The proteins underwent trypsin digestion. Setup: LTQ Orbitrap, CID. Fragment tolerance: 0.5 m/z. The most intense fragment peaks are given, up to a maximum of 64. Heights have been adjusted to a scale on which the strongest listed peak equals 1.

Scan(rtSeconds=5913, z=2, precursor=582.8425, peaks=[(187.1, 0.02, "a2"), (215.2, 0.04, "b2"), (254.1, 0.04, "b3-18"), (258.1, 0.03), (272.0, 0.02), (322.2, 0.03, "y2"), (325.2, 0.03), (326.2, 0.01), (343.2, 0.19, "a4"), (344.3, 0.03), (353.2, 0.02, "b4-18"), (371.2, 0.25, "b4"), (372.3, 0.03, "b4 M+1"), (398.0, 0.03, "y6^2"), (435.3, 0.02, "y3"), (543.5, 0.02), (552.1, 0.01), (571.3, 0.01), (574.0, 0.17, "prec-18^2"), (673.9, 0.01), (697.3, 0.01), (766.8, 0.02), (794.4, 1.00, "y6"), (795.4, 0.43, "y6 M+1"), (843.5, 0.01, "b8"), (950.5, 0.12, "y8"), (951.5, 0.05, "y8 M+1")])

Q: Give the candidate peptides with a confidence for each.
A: LTGVPYVLFR
Reliability: confident

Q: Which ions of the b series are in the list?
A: b2, b4 and b8.

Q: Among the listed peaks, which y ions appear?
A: y2, y3, y6 and y8.

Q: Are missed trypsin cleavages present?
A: Missed cleavages: none.